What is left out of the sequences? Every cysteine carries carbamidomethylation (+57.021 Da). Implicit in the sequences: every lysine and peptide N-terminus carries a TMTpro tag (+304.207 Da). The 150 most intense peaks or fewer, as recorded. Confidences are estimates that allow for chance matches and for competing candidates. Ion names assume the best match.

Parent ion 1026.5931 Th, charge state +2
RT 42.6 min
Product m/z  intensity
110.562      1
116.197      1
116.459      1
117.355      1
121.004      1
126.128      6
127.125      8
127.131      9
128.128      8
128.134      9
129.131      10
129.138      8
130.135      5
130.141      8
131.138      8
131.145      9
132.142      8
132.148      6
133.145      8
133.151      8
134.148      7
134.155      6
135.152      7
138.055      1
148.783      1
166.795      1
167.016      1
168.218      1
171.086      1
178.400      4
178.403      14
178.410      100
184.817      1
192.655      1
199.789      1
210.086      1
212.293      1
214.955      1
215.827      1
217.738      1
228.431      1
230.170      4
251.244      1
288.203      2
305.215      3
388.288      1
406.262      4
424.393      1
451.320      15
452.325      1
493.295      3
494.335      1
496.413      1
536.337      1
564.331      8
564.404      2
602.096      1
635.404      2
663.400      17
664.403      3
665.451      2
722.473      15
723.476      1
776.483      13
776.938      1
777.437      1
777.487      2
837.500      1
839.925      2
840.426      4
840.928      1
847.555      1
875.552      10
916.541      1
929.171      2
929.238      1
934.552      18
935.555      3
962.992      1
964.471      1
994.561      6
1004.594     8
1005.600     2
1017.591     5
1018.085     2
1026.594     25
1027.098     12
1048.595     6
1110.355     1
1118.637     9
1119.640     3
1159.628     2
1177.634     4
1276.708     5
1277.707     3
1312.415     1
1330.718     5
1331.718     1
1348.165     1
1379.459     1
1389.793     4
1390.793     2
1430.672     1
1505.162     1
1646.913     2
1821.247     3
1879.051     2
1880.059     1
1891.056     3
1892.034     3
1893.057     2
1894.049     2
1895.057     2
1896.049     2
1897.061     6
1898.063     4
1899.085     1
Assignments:
m/z 451.320: y1
m/z 564.404: y2
m/z 665.451: y3
m/z 722.473: y4
m/z 837.500: y5
m/z 934.552: y6
m/z 1048.595: y7
m/z 1177.634: y8
m/z 1276.708: y9
m/z 1389.793: y10
m/z 406.262: b1
m/z 493.295: b2
m/z 564.331: b3
m/z 663.400: b4
m/z 776.483: b5
m/z 875.552: b6
m/z 1004.594: b7
m/z 1118.637: b8
m/z 1330.718: b10
m/z 916.541: y6-H2O
m/z 1159.628: y8-H2O
m/z 536.337: a3
m/z 635.404: a4
m/z 847.555: a6
m/z 1017.591: precursor-H2O++
m/z 1026.594: precursor++
m/z 305.215: intact tag
m/z 126.128: reporter
m/z 127.125: reporter
m/z 127.131: reporter
m/z 128.128: reporter
m/z 128.134: reporter
m/z 129.131: reporter
m/z 129.138: reporter
m/z 130.135: reporter
m/z 130.141: reporter
m/z 131.138: reporter
m/z 131.145: reporter
m/z 132.142: reporter
m/z 132.148: reporter
m/z 133.145: reporter
m/z 133.151: reporter
m/z 134.148: reporter
m/z 134.155: reporter
m/z 135.152: reporter
m/z 452.325: y1 iso1
m/z 664.403: b4 iso1
m/z 723.476: y4 iso1
m/z 777.487: b5 iso1
m/z 935.555: y6 iso1
m/z 1005.600: b7 iso1
m/z 1018.085: precursor-H2O++ iso1
m/z 1027.098: precursor++ iso1
m/z 1119.640: b8 iso1
m/z 1277.707: y9 iso1
m/z 1331.718: b10 iso1
m/z 1390.793: y10 iso1
Assignment: TSAVIVENPDGTLK
ID confidence: almost certain, 99%
Lower-ranked matches: none found
Modifications: only the fixed ones | Elemental formula: C78[13C]14H156N18[15N]4O29 | Explained intensity: 63% | Bond coverage: 13 of 13 | Protein's organism: Homo sapiens | Precursor neutral mass: 2051.172 Da

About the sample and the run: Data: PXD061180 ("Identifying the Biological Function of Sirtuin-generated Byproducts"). The sample was obtained from Homo sapiens. Experimental condition: strain: HCT116; material: cell lysate; extract: soluble fraction after 48-58 °C heat gradient; multiplexed treatments: water control, O-acetyl-ADP-ribose, ADP-ribose, nicotinamide, NAD, AMP (1 mM each). Proteins were cut into peptides with trypsin. Acquired on Orbitrap Fusion Lumos with HCD.